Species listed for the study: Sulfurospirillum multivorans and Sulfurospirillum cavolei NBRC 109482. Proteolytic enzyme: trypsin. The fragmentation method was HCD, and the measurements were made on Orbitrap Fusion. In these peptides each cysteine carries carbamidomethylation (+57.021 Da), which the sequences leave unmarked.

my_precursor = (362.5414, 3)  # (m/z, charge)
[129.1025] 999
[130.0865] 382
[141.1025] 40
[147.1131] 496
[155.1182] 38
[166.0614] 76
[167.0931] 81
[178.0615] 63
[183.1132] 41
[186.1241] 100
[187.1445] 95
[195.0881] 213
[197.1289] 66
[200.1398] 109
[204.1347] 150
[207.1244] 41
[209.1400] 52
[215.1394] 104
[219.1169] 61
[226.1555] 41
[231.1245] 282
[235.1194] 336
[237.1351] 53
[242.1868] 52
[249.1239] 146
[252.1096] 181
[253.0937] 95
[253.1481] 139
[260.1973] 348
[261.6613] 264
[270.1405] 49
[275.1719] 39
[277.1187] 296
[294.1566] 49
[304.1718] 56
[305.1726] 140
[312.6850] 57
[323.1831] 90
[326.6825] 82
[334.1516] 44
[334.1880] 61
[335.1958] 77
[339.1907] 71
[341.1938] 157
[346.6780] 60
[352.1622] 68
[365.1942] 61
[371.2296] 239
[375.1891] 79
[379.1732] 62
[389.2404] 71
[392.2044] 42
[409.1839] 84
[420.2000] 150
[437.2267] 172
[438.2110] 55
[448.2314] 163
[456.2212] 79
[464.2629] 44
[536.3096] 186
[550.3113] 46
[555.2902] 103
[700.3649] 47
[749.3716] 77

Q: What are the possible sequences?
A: GKHNIFEIK (almost certain)

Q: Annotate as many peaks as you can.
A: 129.1025 y1-18; 130.0865 y1-17; 147.1131 y1; 186.1241 b2; 219.1169 b4^2+; 242.1868 y2-18; 260.1973 y2; 305.1726 b3-18; 323.1831 b3; 365.1942 internal HNI; 371.2296 y3-18; 389.2404 y3; 420.2000 b4-17; 437.2267 b4; 536.3096 y4; 550.3113 b5
Probable second peptide in the scan: TKPHVNIGTIGHVDHGK, 5+, precursor 362.80. Ions: 204.1347 y2; 341.1938 y3; 456.2212 y4; 464.2629 b4; 555.2902 y5; 749.3716 y7